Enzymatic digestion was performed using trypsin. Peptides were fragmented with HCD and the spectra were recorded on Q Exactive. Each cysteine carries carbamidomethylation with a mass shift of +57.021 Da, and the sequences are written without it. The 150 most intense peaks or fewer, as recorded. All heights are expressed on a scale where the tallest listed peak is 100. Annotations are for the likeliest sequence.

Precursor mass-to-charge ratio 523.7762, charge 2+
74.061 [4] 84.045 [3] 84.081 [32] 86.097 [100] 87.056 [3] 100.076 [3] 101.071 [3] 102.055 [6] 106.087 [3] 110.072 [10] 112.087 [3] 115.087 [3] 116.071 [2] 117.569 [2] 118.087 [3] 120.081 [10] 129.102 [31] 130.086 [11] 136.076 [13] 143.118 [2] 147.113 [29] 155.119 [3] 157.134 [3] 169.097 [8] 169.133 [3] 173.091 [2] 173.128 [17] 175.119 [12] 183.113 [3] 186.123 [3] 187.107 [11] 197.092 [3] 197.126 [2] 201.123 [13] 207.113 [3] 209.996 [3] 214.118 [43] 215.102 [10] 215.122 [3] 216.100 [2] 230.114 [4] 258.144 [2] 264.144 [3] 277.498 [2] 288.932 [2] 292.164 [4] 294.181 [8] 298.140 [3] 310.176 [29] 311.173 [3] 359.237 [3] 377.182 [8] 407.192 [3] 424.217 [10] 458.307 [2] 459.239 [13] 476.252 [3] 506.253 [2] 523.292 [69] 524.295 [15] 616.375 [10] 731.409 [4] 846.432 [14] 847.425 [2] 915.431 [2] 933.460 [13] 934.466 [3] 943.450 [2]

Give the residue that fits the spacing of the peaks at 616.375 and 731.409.
The two peaks differ by 115.034; this matches aspartate (D), residue mass 115.027.

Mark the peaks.
74.061 = imm T, 86.097 = imm L/I, 112.087 = imm R-NH3, 173.128 = a2, 175.119 = y1, 183.113 = b2-H2O, 201.123 = b2, 258.144 = internal-GTV, 298.140 = b3-H2O, 359.237 = y3, 458.307 = y4, 616.375 = y6, 731.409 = y7, 846.432 = y8, 933.460 = y9, 934.466 = y9 iso1

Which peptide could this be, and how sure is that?
1. LSDDGTVALR 0.99

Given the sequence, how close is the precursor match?
Calculation gives m/z 523.7775, hence an error of -2.4 ppm.